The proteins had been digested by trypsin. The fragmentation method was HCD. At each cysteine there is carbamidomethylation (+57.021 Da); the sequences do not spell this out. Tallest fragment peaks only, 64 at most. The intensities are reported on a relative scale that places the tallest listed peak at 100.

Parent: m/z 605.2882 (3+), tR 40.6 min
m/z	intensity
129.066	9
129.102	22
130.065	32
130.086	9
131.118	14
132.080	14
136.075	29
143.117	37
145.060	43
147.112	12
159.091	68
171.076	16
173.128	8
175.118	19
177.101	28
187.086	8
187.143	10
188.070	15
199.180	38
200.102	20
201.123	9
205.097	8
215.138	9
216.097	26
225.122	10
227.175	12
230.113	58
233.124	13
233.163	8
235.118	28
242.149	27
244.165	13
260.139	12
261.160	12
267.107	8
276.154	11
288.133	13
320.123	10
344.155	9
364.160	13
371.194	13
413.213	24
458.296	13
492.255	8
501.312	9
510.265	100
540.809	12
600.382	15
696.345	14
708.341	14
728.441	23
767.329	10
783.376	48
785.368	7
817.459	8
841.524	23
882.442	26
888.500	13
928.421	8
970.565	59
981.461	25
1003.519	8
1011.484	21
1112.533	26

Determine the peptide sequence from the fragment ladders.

For the precursor at m/z 605.2882 in charge state 3+, the neutral mass is 1812.843 Da.

y-ion ladder, read starting at the C-terminus, from H2O plus a proton (19.018):
y1 147.112: +128.094 = K
y2 276.154: +129.042 = E
y3 413.213: +137.059 = H
y4 510.265: +97.052 = P
y5 696.345: +186.080 = W
y6 783.376: +87.031 = S
y7 882.442: +99.066 = V
y8 1011.484: +129.042 = E
y9 1112.533: +101.049 = T
What remains between the final y ion and the whole peptide (MH+)? 701.32 = an unresolved gap

b ladder from the N-terminus, baseline proton = 1.007:
b2 145.060: +144.053 = tentatively G + S, order unknown
b3 216.097: +71.037 = A
b4 344.155: +128.058 = Q

b 344.155 plus y 1112.533 differs from the neutral mass plus two protons by 358.17 = an unresolved gap

From these steps alone: [gap 144.053]AQ[gap 358.17]TEVSWPHEK.

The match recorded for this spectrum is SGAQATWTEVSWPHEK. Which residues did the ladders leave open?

144.053 = SG (calculated 144.053)
358.17 = ATW (calculated 358.164)
Calculated mass 1812.843 Da; observed 1812.843 Da.

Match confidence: firm
Fragment matches:
147.112  y1
276.154  y2
413.213  y3
510.265  y4
696.345  y5
783.376  y6
882.442  y7
1011.484  y8
1112.533  y9
145.060  b2
216.097  b3
344.155  b4
129.102  y1-H2O
130.086  y1-NH3
492.255  y4-H2O
364.160  PHE internal
159.091  imm(W)